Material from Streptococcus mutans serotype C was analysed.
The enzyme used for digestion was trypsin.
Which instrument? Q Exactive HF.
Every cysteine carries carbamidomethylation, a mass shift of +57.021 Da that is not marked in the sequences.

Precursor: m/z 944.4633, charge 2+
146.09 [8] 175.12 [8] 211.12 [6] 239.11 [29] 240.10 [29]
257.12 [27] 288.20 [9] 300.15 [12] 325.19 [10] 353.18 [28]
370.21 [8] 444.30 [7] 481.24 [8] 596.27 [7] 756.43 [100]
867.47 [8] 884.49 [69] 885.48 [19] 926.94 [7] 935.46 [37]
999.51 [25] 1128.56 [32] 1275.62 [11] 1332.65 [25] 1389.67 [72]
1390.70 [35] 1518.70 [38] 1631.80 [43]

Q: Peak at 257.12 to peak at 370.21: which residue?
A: Difference 113.09, in line with leucine or isoleucine (L/I) (residue mass 113.08).

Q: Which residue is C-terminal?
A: Residue: arginine (R).

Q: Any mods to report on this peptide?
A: None.

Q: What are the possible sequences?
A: QQLEGGFEDQPSQGVLR - high

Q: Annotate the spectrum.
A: 175.12 = y_1, 288.20 = y_2, 444.30 = y_4, 756.43 = y_7, 884.49 = y_8, 999.51 = y_9, 1128.56 = y_10, 1275.62 = y_11, 1332.65 = y_12, 1389.67 = y_13, 1518.70 = y_14, 1631.80 = y_15, 257.12 = b_2, 370.21 = b_3, 867.47 = y_8-NH3, 239.11 = b_2-H2O, 240.10 = b_2-NH3, 353.18 = b_3-NH3, 481.24 = b_4-H2O, 596.27 = b_6-NH3, 935.46 = precursor-H2O++, 300.15 = LEG internal

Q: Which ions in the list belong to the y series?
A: y1, y2, y4, y7, y8, y9, y10, y11, y12, y13, y14 and y15.